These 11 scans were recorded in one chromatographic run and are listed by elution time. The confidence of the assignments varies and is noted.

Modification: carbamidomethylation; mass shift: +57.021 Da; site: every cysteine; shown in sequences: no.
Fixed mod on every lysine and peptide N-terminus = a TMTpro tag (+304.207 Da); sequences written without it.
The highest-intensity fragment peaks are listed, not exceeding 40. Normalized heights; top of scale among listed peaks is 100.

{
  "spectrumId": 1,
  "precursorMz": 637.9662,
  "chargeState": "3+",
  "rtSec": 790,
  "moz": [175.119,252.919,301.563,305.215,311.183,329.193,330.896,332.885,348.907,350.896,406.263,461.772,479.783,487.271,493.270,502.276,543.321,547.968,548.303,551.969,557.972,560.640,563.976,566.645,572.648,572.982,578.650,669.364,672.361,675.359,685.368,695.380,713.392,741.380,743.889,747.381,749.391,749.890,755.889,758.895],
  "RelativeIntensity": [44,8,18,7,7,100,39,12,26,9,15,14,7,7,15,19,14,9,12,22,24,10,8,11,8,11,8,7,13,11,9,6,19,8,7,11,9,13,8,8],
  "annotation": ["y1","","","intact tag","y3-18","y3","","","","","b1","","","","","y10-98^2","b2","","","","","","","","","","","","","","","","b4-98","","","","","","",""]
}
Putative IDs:
- THTS(+79.97)PPRAPSS(+79.97)PGR [leaning, 65%]
- THT(+79.97)SPPRAPSS(+79.97)PGR [doubtful, 15%]
The peaks do not settle the modification site.

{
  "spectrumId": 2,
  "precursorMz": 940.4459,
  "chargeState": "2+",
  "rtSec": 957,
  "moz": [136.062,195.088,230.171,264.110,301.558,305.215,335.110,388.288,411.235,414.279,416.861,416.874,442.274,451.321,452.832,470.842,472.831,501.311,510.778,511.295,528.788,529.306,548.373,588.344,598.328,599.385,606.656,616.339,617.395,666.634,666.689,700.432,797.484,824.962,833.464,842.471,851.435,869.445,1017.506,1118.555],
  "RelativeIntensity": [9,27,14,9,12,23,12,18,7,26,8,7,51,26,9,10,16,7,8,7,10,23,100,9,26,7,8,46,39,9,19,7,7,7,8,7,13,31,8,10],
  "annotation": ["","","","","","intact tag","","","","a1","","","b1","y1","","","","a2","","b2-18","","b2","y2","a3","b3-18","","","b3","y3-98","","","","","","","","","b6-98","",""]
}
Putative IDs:
- HSSPSS(+79.97)PTS(+79.97)PK [leaning, 70%]
- HSSPS(+79.97)SPTS(+79.97)PK [doubtful, 15%]
- HSSPSSPT(+79.97)S(+79.97)PK [doubtful, 5%]
The peaks do not settle the modification site.

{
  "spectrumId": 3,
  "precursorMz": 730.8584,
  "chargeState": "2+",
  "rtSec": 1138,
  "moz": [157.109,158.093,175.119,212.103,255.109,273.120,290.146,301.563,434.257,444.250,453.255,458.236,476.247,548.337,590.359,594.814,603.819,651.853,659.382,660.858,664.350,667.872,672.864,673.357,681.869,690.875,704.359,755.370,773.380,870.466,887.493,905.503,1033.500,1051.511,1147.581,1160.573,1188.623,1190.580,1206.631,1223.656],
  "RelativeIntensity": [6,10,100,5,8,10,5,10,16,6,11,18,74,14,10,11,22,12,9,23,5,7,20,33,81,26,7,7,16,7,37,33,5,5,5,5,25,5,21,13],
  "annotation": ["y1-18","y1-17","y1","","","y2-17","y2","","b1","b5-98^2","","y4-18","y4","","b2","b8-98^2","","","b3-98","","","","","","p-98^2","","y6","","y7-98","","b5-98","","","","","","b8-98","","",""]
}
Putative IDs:
- ERS(+79.97)LDSVDR [fairly confident, 95%]
Mods: phosphorylation on S3
Error: +2.0 ppm
Order taken from the database: L4-D5, S6-V7

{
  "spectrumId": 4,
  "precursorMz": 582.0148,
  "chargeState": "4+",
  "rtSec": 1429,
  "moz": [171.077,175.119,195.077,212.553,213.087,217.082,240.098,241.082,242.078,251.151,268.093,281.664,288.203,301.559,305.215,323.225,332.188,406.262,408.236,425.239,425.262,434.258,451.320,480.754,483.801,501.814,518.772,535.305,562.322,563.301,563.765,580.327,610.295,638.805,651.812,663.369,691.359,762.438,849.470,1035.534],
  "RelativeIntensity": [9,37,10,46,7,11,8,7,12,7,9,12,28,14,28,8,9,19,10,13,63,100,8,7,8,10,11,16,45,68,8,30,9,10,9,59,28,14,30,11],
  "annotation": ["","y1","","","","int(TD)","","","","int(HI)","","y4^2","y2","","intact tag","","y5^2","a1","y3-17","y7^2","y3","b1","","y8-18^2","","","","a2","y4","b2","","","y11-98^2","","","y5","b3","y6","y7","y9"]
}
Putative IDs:
- EEQTDTS(+79.97)DGESVTHHIR [leaning, 75%]
- EEQTDT(+79.97)SDGESVTHHIR [doubtful, 10%]
- EEQT(+79.97)DTSDGESVTHHIR [doubtful, 10%]
The peaks do not settle the modification site.

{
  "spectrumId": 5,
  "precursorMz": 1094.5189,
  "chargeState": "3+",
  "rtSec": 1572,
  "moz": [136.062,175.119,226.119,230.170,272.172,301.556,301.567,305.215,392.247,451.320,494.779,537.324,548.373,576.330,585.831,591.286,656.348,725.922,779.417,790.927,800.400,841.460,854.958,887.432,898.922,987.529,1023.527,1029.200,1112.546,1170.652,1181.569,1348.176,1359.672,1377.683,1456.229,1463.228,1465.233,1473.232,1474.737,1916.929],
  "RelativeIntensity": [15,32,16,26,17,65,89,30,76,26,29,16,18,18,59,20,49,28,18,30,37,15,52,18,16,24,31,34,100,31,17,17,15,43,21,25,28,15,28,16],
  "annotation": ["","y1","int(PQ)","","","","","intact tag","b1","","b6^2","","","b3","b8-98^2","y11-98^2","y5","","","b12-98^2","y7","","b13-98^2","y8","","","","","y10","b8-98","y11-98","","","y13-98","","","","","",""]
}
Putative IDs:
- SPSQQRLS(+79.97)PQGQQPVS(+79.97)PQSGSPQQQR [fairly confident, 90%]
Mods: phosphorylation on S8 and phosphorylation on S16
Error: +1.1 ppm
Order taken from the database: P2-S3, Q4-R6, L7-S16, P17-Q18, G20-S21, P22-Q25

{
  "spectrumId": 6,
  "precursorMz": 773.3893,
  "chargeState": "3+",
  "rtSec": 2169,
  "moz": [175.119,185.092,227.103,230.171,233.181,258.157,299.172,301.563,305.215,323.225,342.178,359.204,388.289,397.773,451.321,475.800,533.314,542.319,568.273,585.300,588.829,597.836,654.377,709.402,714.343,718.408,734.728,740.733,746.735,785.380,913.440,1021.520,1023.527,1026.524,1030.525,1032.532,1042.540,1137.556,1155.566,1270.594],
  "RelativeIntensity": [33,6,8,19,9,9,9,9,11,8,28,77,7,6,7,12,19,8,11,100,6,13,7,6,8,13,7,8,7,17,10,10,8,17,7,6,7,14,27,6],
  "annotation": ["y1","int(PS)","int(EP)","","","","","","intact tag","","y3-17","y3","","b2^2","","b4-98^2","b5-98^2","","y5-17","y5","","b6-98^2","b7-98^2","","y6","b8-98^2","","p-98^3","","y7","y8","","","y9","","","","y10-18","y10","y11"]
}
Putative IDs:
- KGSS(+79.97)DELQAEPEPSR [leaning, 80%]
- KGS(+79.97)SDELQAEPEPSR [doubtful, 20%]
The peaks do not settle the modification site.

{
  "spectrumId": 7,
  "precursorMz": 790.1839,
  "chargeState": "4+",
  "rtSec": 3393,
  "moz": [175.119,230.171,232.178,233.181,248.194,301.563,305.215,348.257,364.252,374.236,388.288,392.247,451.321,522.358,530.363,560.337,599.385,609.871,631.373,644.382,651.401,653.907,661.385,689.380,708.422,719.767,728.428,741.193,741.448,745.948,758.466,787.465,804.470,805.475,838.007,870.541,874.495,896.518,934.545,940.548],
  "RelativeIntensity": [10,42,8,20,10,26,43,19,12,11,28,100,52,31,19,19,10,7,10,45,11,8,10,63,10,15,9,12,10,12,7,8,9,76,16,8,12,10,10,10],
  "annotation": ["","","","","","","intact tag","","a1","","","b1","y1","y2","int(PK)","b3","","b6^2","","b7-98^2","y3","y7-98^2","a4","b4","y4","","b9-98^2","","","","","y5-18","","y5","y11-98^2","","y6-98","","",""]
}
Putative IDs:
- SPAEPKS(+79.97)PATVKS(+79.97)PGEAK [confident, 99%]
Mods: phosphorylation on S7 and phosphorylation on S13
Error: +2.7 ppm
Order taken from the database: P2-A3, P5-K6, S7-S13

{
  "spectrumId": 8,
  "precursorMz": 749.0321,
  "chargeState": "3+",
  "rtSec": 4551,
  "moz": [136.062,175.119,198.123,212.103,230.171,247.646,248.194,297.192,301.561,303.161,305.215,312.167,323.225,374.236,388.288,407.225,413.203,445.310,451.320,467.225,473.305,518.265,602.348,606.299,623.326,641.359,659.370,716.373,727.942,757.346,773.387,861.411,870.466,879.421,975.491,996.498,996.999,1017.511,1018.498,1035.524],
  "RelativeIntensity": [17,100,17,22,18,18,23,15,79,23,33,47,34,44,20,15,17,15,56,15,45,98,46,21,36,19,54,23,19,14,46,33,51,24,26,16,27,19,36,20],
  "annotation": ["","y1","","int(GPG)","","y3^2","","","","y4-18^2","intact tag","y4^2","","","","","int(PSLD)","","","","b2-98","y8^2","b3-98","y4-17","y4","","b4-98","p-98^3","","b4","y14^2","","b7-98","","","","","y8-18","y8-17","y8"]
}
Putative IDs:
- S(+79.97)VEGPGGLEPSLDEYRR [confident, 99%]
Mods: phosphorylation on S1
Error: -0.2 ppm
Order taken from the database: S1-E3, P5-E9, P10-D13, Y15-R16

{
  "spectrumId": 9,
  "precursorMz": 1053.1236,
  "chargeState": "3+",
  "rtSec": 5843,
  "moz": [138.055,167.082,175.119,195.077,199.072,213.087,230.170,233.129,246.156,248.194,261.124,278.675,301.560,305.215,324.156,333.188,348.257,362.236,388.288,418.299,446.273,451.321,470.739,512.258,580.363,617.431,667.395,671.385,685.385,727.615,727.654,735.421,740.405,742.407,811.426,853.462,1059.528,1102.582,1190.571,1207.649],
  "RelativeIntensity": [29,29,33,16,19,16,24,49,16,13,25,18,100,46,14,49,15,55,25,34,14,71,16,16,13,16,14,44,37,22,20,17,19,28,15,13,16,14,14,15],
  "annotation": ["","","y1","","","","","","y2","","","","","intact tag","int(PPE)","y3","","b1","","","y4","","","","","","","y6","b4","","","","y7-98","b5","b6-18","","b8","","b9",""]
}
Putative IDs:
- GPPEGSETMPYIDES(+79.97)PTM(+15.99)S(+79.97)PQLSAR [leaning, 70%]
- GPPEGSETMPY(+79.97)IDESPTM(+15.99)S(+79.97)PQLSAR [doubtful, 10%]
- GPPEGSETMPYIDESPT(+79.97)M(+15.99)S(+79.97)PQLSAR [doubtful, 10%]
The peaks do not settle the modification site.

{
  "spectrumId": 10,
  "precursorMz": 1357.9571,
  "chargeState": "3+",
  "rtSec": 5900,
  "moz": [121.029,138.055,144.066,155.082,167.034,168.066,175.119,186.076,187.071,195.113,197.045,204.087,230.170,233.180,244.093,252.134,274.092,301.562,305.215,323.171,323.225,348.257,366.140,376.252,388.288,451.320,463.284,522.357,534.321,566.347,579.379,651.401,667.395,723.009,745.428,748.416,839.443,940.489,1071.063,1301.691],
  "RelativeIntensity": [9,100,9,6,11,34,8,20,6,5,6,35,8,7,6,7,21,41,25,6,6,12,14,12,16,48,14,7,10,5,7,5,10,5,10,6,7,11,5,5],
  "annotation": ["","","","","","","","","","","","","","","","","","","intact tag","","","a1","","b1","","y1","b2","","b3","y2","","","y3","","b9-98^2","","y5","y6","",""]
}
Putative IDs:
- ASAPEKLS(+79.97)DGEYIS(+79.97)DGEEGEDAITGDTDK [tentative, 45%]
- ASAPEKLS(+79.97)DGEY(+79.97)ISDGEEGEDAITGDTDK [doubtful, 35%]
The peaks do not settle the modification site.

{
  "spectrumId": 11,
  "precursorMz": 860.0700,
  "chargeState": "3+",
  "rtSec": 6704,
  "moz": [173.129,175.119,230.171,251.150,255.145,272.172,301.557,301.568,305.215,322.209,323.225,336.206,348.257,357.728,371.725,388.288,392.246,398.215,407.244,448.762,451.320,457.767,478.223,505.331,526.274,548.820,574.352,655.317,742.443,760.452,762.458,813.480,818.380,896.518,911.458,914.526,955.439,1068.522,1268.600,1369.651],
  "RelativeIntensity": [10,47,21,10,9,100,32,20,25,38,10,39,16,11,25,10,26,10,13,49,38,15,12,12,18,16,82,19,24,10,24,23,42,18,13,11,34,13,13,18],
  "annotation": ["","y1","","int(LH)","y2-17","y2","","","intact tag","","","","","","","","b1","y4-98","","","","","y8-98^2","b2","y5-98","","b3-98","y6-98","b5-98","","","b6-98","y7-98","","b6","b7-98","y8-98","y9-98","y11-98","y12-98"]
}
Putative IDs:
- SLS(+79.97)PAATVTAELHYEQGS(+79.97)PR [confident, 99%]
Mods: phosphorylation on S3 and phosphorylation on S18
Error: +1.7 ppm
Order taken from the database: S3-A6, T7-S18

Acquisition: The sample originates from Mus musculus. Experimental condition: material: brain. Protease: trypsin. Precursors were fragmented using HCD; instrument: Q Exactive HF.